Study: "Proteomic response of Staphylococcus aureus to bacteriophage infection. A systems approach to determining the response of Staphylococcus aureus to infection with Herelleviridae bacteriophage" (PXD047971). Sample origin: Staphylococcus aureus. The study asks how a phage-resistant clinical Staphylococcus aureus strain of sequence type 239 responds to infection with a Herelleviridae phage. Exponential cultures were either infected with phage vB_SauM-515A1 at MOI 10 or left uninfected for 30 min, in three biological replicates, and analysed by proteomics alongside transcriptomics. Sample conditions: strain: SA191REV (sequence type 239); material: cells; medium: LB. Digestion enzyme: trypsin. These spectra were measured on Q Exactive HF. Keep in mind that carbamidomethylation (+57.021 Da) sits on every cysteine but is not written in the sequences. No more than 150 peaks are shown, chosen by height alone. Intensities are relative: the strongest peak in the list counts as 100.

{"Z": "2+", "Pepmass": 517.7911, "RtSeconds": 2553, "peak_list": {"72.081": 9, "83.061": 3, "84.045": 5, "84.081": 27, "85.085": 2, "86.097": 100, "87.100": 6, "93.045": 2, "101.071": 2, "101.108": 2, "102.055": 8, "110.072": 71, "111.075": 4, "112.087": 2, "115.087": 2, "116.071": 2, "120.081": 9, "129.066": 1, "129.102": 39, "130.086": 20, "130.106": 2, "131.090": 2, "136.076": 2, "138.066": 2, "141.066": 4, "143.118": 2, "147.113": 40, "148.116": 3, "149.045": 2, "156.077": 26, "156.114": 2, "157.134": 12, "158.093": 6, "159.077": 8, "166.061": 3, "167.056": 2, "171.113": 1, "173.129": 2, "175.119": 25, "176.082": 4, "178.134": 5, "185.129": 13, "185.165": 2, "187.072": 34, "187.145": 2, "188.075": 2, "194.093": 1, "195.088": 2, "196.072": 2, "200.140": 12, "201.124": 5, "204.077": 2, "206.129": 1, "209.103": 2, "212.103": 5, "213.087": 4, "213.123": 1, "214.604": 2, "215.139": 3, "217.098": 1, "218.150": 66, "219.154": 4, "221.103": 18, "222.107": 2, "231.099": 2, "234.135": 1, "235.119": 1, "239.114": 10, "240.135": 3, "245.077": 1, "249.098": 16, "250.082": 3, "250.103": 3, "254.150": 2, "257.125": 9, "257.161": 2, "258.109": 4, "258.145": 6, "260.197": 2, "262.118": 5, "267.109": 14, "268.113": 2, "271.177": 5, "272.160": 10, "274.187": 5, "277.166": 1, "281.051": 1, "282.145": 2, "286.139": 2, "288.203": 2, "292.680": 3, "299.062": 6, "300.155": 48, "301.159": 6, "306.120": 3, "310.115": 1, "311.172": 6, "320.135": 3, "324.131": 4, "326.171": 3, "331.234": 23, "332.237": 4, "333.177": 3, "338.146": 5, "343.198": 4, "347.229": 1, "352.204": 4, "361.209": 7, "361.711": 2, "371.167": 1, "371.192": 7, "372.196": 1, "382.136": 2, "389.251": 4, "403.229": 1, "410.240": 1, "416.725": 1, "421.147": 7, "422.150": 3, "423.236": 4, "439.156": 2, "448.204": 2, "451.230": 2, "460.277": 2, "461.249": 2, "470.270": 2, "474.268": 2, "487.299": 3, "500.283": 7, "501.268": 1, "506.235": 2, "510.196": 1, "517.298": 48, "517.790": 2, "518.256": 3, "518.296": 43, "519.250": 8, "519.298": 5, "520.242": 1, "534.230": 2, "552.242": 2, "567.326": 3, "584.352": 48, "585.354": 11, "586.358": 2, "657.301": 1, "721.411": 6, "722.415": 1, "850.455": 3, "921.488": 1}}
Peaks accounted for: 175.119: y1 +R, 274.187: y2 +V, 487.299: y4 +NV, 584.352: y5 +P, 292.680: y5(2+), 721.411: y6 +H, 361.209: y6(2+), 850.455: y7 +E, 921.488: y8 +A, 461.249: y8(2+), 185.129: b2 +LA, 451.230: b4 +EH, 158.093: y1-17, 257.161: y2-17, 470.270: y4-17, 567.326: y5-17, 416.725: y7-18(2+), 157.134: a2, 423.236: a4, 517.790: precursor(2+), 311.172: PNV internal, 320.135: AEH-18 internal, 338.146: AEH internal, 410.240: PNVV internal, 72.081: immonium V, 84.045: immonium E-18, 86.097: immonium L/I, 102.055: immonium E, 110.072: immonium H, 112.087: immonium R-17, 87.100: immonium L/I M+1, 111.075: immonium H M+1, 361.711: y6(2+) M+1, 585.354: y5 M+1, 586.358: y5 M+2, 722.415: y6 M+1
Candidates:
  LAEHPNVVR - 0.99
Elemental formula: C45H75N15O13
Explained intensity: 33%
Cleavages seen: 7 of 8
Source protein: Fructose-bisphosphate aldolase class 1 (fda, P67472)
Order not fixed by the main ion series: N6-V7